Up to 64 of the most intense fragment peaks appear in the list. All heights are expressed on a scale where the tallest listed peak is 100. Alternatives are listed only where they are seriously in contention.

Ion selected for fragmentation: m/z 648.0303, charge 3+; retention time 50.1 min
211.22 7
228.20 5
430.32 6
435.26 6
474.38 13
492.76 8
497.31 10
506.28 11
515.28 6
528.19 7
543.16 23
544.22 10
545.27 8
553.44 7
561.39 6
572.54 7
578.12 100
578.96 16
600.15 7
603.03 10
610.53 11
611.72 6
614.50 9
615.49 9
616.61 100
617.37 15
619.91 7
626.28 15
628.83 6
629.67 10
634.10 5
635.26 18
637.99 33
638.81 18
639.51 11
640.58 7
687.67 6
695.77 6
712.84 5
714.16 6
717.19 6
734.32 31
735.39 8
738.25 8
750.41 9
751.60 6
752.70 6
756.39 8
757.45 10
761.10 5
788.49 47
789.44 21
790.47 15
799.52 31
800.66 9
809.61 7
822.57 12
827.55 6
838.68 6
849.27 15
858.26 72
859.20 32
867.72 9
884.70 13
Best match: ARPPGPPDLGAFRGPPLAR
How sure: 99%
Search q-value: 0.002; From protein: ETS domain-containing transcription factor ERF (ERF, P50548); Residues: 206-224; Neutral mass: 1941.069 Da; Order taken from the database: A1-R2, G5-P7, L9-G10, F12-R13, P15-A18
Fragment matches:
492.76	y9++
506.28	b11-H2O++
515.28	b11++
553.44	y5+
578.12	y11++
610.53	y6+
635.26	y12++
761.10	y15++
788.49	b8+
789.44	b8+ M+1
809.61	y16++
849.27	b17++ or y17-H2O++
858.26	y17++
884.70	b18++

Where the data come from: The biological source of the sample is Homo sapiens. Recorded for this sample: material: breast cancer cell line chromatin; extract: chromatin immunoprecipitation (RIME). The proteins underwent trypsin digestion. Data were collected with CID fragmentation on LTQ Orbitrap Velos. MS2 resolution: low (0.5 m/z tolerance).